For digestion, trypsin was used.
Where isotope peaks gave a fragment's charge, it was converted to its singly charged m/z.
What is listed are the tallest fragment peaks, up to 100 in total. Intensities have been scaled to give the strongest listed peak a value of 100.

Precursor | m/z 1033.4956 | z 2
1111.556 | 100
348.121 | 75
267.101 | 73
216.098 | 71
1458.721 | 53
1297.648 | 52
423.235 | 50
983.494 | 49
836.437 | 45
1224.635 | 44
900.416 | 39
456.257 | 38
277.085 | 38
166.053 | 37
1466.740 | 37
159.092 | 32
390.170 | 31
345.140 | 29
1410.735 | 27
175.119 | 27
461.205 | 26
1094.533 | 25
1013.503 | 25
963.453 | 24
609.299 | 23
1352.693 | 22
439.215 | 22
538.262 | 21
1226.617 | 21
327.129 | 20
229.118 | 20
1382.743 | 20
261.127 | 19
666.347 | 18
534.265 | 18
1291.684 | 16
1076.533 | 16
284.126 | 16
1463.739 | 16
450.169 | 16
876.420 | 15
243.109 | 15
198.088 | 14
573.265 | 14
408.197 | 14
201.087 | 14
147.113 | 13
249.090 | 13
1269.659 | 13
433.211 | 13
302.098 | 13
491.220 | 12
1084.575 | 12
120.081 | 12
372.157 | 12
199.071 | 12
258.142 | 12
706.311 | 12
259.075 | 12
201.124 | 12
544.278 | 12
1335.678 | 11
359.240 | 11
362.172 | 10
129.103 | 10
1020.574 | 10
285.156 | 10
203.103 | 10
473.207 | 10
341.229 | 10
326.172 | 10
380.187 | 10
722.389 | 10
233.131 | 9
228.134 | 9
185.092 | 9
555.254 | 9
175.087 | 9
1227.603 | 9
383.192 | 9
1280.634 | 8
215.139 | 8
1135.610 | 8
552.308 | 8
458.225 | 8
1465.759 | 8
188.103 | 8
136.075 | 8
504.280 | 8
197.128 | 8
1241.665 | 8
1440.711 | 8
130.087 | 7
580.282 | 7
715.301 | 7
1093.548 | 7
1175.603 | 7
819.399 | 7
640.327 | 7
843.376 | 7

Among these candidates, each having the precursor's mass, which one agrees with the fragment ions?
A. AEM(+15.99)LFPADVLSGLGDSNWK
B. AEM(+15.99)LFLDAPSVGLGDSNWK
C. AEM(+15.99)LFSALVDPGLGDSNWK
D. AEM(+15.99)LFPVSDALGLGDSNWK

(A)
Match counts for b and y ions: 12 for A, 10 for B, 9 for C and 9 for D.

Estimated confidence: confident
Fragment assignments:
- 120.081: F immonium
- 129.103: y1-H2O
- 130.087: y1-NH3
- 147.113: y1
- 159.092: W immonium
- 201.087: b2
- 284.126: b3-CH4SO
- 348.121: b3
- 433.211: a4
- 461.205: b4
- 534.265: y4
- 544.278: b5-CH4SO
- 706.311: y6
- 819.399: y7
- 876.420: y8
- 963.453: y9
- 1076.533: y10
- 1175.603: y11
- 1440.711: y14-H2O
- 1458.721: y14